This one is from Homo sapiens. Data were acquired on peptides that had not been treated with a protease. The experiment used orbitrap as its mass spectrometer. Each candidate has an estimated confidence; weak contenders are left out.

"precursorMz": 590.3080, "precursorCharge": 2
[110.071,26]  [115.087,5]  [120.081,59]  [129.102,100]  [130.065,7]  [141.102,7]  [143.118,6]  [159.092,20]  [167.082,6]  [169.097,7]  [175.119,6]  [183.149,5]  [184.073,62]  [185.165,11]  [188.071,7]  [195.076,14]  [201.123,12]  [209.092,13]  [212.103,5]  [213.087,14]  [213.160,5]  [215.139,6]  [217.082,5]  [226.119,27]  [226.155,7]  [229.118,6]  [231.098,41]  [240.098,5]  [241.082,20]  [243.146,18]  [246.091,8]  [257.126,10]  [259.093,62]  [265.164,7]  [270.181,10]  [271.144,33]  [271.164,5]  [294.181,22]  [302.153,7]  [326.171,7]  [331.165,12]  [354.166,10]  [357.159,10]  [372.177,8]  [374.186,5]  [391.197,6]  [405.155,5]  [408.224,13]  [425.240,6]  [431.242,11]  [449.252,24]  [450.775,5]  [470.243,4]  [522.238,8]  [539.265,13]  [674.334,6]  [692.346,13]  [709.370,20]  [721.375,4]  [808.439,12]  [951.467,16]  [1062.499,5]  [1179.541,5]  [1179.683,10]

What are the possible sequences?
EELVGLMNKF (firm)

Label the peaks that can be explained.
- y2, 294.181
- y3, 408.224
- y4, 539.265
- y6, 709.370
- y7, 808.439
- b2, 259.093
- b3, 372.177
- y3-17, 391.197
- y4-17, 522.238
- y6-17, 692.346
- b2-18, 241.082
- b3-18, 354.166
- a2, 231.098
- int(LVG), 270.181
- int(GLM), 302.153
- int(MNK), 374.186
- imm. F, 120.081